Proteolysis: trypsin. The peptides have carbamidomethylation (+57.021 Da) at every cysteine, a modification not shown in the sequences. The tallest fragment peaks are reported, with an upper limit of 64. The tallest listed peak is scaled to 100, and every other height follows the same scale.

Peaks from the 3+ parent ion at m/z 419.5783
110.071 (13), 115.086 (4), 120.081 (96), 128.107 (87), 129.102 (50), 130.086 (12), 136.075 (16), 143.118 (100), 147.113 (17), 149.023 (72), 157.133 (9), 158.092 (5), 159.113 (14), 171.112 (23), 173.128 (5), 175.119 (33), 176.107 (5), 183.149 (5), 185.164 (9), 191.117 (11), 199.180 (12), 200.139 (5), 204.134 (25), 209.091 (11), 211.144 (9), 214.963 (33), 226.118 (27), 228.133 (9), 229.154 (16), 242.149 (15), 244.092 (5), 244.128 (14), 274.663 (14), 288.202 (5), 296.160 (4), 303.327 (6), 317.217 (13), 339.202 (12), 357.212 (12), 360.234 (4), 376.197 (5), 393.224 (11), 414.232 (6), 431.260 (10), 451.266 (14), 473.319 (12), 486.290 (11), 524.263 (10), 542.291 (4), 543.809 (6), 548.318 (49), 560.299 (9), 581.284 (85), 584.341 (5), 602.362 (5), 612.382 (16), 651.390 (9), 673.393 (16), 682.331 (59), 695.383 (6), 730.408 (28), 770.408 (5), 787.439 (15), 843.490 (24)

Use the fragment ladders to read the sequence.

Precursor at m/z 419.5783 and 3+, hence neutral mass 1255.713 Da.

The y ladder begins at 19.018 (water plus a proton) and is read from the C-terminus:
y1 147.113: +128.095 = K
y2 204.134: +57.021 = G
y3 317.217: +113.083 = L/I
y4 431.260: +114.043 = N
y5 560.299: +129.039 = E
y6 673.393: +113.094 = L/I
y7 730.408: +57.015 = G
y8 843.490: +113.082 = L/I
What is left from the last y ion to MH+: 413.23 = a gap of unknown composition

b ions in order from the N-terminus, measured from a proton (1.007):
b2 171.112: +170.105 = tentatively A + V, or G + L/I, order unknown
b4 414.232: +243.120 = tentatively D + K, or G + W, or R + S, order unknown
b6 584.341: +170.109 = tentatively A + V, or G + L/I, order unknown

Together the steps give (170.105 Da)(243.120 Da)LGLENLGK, with each open stretch written as its mass. L = Leu or Ile.

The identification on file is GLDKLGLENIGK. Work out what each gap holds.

170.105 = GL (calculated 170.106)
243.120 = DK (calculated 243.122)
Its calculated mass is 1255.714 Da, and the precursor gives 1255.713.

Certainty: 99%
Ions assigned: 129.102 is y1-H2O, 130.086 is y1-NH3, 143.118 is a2, 147.113 is y1, 159.113 is y3++, 171.112 is b2, 204.134 is y2, 317.217 is y3, 357.212 is int LDK, 414.232 is b4, 431.260 is y4, 542.291 is y5-H2O, 543.809 is y10++, 560.299 is y5, 584.341 is b6, 673.393 is y6, 730.408 is y7, 843.490 is y8